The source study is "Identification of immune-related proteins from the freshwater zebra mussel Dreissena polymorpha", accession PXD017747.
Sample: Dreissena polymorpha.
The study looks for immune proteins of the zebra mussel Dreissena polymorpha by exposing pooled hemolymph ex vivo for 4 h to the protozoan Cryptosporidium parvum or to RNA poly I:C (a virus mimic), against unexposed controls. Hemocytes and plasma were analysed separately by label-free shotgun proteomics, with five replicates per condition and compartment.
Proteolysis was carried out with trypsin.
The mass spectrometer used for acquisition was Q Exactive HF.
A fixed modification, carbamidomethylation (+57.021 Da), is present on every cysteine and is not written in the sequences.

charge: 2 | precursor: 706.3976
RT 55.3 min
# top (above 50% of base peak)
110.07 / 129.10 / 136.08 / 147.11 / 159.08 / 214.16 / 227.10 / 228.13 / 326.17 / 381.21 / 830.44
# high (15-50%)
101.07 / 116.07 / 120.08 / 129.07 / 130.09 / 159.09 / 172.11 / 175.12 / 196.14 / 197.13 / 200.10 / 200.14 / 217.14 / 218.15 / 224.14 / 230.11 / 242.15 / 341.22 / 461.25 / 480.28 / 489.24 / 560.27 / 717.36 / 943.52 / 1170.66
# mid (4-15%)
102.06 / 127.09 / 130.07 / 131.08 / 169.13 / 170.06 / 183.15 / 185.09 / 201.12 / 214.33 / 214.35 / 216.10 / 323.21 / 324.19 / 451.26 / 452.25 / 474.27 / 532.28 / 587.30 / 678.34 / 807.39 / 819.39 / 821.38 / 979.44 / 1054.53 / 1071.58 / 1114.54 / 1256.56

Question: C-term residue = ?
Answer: Lysine, written K.

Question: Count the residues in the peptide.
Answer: Length: 12 residues.

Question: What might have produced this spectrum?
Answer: QIVQILNENNVK
Match confidence: 0.99

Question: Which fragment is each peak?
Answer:
y1	147.11
y4	474.27
y6	717.36
y7	830.44
y8	943.52
y9	1071.58
y10	1170.66
b2	242.15
b3	341.22
y1-H2O	129.10
y1-NH3	130.09
b2-H2O	224.14
b3-H2O	323.21
b3-NH3	324.19
b4-NH3	452.25
a1	101.07
a2	214.16
E immonium	102.06